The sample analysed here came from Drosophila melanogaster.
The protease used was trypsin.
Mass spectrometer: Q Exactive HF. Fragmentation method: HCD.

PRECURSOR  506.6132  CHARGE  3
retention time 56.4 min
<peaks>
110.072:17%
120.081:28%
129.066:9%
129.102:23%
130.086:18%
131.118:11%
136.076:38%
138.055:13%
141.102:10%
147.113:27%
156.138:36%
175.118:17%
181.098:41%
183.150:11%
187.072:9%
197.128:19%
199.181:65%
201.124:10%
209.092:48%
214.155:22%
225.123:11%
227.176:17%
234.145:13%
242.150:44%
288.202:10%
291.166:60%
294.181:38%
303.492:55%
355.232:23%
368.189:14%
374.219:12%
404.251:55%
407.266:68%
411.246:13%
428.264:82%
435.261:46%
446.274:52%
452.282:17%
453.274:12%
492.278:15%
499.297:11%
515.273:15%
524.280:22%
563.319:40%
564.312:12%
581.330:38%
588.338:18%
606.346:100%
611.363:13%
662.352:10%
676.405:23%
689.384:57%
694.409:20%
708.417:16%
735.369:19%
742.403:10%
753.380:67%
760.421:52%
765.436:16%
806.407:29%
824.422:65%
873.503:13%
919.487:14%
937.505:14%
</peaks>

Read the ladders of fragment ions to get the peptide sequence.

A neutral mass of 1516.818 Da follows from the precursor at m/z 506.6132 with charge 3+.

y ladder from the C-terminus, baseline water + proton = 19.018:
y1 147.113: +128.095 = K
y2 234.145: +87.032 = S
y3 291.166: +57.021 = G
y4 404.251: +113.085 = L/I
y6 606.346: +202.095 = a gap (could be A + M, or C + V, or T + T, in either order)
y7 753.380: +147.034 = M(+15.99)
y8 824.422: +71.042 = A
y9 937.505: +113.083 = L/I
End of the y ladder to MH+: 580.32 = an unassigned stretch

b ladder from the N-terminus, baseline proton = 1.007:
b ion 453.274: +452.267 = an unassigned stretch
b ion 581.330: +128.056 = Q
b ion 694.409: +113.079 = L/I

From these steps alone: [gap 452.267]QLAM[Oxidation][gap 202.095]LGSK. L = Leu or Ile.

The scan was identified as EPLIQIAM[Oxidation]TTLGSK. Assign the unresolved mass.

EPLI weighs 452.263, for the gap of 452.267.
TT weighs 202.095, for the gap of 202.095.
Peptide mass: 1516.817 Da (calculated).

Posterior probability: 99%
Annotated peaks: 129.102 (y1-18) | 130.086 (y1-17) | 147.113 (y1) | 199.181 (int. LI-28) | 209.092 (b2-18) | 214.155 (int. IQ-28) | 227.176 (int. LI) | 234.145 (y2) | 242.150 (int. IQ) | 291.166 (y3) | 355.232 (int. LIQ) | 368.189 (y7-18(2+)) | 404.251 (y4) | 435.261 (b4-18) | 453.274 (b4) | 524.280 (y10-18(2+)) | 563.319 (b5-18) | 581.330 (b5) | 588.338 (y6-18) | 606.346 (y6) | 676.405 (b6-18) | 689.384 (y7-64) | 694.409 (b6) | 735.369 (y7-18) | 753.380 (y7) | 760.421 (y8-64) | 806.407 (y8-18) | 824.422 (y8) | 873.503 (y9-64) | 919.487 (y9-18) | 937.505 (y9)